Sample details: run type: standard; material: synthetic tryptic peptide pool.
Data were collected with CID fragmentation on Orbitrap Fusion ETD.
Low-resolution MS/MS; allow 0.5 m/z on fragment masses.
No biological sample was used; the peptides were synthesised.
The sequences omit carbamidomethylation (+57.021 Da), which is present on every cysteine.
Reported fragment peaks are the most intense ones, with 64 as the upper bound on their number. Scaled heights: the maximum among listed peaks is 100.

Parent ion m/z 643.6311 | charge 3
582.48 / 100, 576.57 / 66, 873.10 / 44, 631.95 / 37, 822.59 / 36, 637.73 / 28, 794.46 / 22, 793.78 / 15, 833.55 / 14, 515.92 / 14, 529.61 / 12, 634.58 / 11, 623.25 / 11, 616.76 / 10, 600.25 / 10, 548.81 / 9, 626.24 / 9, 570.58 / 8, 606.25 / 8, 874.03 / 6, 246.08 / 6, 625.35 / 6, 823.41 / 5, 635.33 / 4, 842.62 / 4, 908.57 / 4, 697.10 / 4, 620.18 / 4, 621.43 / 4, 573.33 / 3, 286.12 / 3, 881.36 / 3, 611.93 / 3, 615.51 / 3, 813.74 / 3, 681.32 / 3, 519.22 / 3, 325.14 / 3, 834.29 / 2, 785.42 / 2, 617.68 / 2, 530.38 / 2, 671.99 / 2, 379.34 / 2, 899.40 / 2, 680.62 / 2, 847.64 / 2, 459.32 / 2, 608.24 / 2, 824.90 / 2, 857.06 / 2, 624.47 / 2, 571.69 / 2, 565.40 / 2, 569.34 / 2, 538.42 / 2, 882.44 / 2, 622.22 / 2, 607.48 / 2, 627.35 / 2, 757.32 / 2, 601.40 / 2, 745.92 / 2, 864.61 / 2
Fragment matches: 246.08: y2, 519.22: y5, 620.18: y6, 515.92: y9++, 573.33: y10++, 616.76: y11++, 793.78: y14++, 529.61: y14+++, 822.59: y15++, 548.81: y15+++, 873.10: y16++, 582.48: y16+++, 908.57: y17++, 606.25: y17+++, 286.12: b3, 842.62: b16++, 325.14: b4-H2O, 881.36: b9-H2O, 833.55: b16-H2O++, 637.73: precursor-H2O+++, 882.44: b9-H2O isotope
Proposed sequence: LATGPEQSDICHTGSEAR [very strong, 99%]
Modifications: only the fixed ones
Error: +1.1 ppm
Share of listed intensity explained: 55%
Bond coverage: 10 of 17
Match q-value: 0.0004
Termini: one end was not made by the enzyme
Order taken from the database: P5-Q7, I10-H12, G14-E16, A17-R18